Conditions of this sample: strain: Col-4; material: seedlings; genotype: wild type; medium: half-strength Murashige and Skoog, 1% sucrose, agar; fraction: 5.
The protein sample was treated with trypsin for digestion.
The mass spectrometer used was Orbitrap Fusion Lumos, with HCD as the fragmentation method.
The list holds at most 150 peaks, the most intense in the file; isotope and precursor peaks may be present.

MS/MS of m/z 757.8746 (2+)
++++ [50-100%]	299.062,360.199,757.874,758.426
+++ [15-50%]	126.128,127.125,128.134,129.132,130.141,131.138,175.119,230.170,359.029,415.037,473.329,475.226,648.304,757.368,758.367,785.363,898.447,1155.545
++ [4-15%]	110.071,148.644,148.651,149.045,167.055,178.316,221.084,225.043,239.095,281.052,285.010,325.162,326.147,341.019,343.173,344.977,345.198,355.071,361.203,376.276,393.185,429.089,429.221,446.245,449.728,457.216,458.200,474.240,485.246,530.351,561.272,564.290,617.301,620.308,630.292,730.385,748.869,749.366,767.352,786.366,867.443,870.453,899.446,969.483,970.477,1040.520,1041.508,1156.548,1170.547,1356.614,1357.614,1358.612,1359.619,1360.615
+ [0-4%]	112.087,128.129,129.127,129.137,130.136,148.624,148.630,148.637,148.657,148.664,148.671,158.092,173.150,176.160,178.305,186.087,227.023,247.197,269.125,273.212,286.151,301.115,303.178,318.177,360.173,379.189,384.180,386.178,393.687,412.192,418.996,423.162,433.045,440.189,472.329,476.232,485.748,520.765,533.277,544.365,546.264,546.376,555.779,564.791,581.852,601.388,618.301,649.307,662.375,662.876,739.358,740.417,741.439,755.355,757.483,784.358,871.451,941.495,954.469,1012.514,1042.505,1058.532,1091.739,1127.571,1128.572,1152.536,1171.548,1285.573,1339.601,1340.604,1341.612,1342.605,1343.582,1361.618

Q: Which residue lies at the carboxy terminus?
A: Arginine (R)

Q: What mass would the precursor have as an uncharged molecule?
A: The value is 1513.735 Da, the product of (m/z − 1.00728) and 2.

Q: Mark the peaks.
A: 175.119 y1 +R, 303.178 y2 +Q, 360.199 y3 +G, 475.226 y4 +N(+0.98), 546.264 y5 +A, 617.301 y6 +A, 730.385 y7 +I, 867.443 y8 +H, 954.469 y9 +S, 1041.508 y10 +S, 1170.547 y11 +E, 345.198 b1 +(+229.16)-D, 474.240 b2 +E, 561.272 b3 +S, 648.304 b4 +S, 785.363 b5 +H, 898.447 b6 +I, 449.728 b6²⁺, 969.483 b7 +A, 485.246 b7²⁺, 1040.520 b8 +A, 520.765 b8²⁺, 1155.545 b9 +N(+0.98), 158.092 y1-NH3, 286.151 y2-NH3, 343.173 y3-NH3, 457.216 y4-H2O, 458.200 y4-NH3, 1152.536 y11-H2O, 630.292 b4-H2O, 767.352 b5-H2O, 446.245 a2, 533.277 a3, 620.308 a4, 757.368 a5, 870.453 a6, 941.495 a7, 748.869 p-H2O²⁺, 749.366 p-NH3²⁺, 757.874 p²⁺, 186.087 internal-GQ, 301.115 internal-N(+0.98)GQ, 110.071 imm(H), 112.087 imm(R-NH3), 230.170 whole tag, 126.128 tag reporter, 127.125 tag reporter, 128.129 tag reporter, 128.134 tag reporter, 129.127 tag reporter, 129.132 tag reporter, 129.137 tag reporter, 130.136 tag reporter, 130.141 tag reporter, 131.138 tag reporter, 361.203 y3 13C, 476.232 y4 13C, 485.748 b7²⁺ 13C, 618.301 y6 13C, 649.307 b4 13C, 786.366 b5 13C, 871.451 a6 13C, 899.446 b6 13C, 1042.505 y10 13C, 1156.548 b9 13C, 1171.548 y11 13C

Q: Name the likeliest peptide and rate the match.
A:
1. (+229.16)-DESSHIAAN(+0.98)GQR - 99%

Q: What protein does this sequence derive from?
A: Protein TOC75-3, chloroplastic (TOC75-3, Q9STE8), residues 592 to 603; it is shared, with other genes numbering 3.